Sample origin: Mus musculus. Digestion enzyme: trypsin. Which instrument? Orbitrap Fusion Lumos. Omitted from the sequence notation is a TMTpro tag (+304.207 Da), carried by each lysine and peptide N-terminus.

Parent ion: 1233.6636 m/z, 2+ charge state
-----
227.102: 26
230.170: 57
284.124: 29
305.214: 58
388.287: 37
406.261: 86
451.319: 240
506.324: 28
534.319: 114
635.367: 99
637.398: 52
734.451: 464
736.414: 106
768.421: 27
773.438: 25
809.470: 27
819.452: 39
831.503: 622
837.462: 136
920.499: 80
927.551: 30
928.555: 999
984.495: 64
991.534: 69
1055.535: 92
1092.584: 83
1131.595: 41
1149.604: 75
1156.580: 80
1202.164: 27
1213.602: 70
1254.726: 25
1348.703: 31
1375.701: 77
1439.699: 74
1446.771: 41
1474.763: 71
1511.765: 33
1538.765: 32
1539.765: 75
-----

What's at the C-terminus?
Lysine, symbol K.

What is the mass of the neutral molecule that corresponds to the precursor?
Mass (neutral) 2465.313 Da, computed as (m/z − 1.00728) × 2.

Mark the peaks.
int PE	227.10
int GPE	284.12
whole tag	305.21
b1	406.26
y1	451.32
a2	506.32
b2	534.32
b3	635.37
y2	637.40
y3	734.45
b4	736.41
a5	809.47
b5-H2O	819.45
y4	831.50
b5	837.46
b6-CH4SO	920.50
y5	928.56
b6	984.50
b7-CH4SO	991.53
b7	1055.54
b8-CH4SO	1092.58
b9-CH4SO	1149.60
b8	1156.58
b9	1213.60
b11-CH4SO	1375.70
b11	1439.70
b12-CH4SO	1474.76
b12	1538.77

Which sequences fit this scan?
TQTTTM[Oxidation]ATGPEVPPPWK
Confidence: 99%

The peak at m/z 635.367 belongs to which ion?
The m/z 635.367 peak is b3, meaning the first 3 residues (TQT), charge 1+.

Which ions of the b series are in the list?
b1, b2, b3, b4, b5, b6, b7, b8, b9, b11 and b12.

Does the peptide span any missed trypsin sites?
None.

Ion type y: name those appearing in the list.
y1, y2, y3, y4 and y5.